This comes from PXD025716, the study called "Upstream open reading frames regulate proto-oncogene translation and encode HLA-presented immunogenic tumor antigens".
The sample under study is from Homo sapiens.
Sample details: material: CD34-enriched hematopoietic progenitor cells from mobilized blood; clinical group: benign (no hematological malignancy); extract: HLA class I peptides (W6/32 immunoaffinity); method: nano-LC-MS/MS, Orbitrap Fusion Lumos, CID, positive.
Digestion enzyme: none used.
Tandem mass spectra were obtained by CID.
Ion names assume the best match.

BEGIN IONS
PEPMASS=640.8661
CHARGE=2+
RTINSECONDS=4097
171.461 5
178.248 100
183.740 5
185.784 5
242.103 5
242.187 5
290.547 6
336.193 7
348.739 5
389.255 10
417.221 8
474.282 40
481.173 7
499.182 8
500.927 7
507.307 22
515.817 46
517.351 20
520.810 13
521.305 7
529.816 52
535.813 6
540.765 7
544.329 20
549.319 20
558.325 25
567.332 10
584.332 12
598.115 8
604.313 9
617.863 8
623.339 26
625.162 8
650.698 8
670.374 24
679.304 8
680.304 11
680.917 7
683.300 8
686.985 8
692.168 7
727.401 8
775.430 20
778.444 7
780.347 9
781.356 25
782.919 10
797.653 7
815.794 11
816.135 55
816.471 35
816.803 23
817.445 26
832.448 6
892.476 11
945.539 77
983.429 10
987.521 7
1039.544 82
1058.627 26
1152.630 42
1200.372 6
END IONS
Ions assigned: y3 336.193, y8 892.476, y9 1039.544, y10 1152.630, b2 242.187, b3 389.255, b4 517.351, b6 775.430, b7 832.448, b8 945.539, b9 1058.627, b9²⁺ 529.816, b10²⁺ 558.325, b9-H2O²⁺ 520.810, b9-NH3²⁺ 521.305, b10-H2O²⁺ 549.319
Peptide call: KIFKEEGLLGF [almost certain, 99%]
Calculated mass: 1279.7176 Da; Error: +0.0 ppm; Matched intensity: 37%; Bond coverage: 9 of 10; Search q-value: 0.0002; Protein: Mitochondrial carrier homolog 1 (MTCH1, Q9NZJ7); Protein's organism: Homo sapiens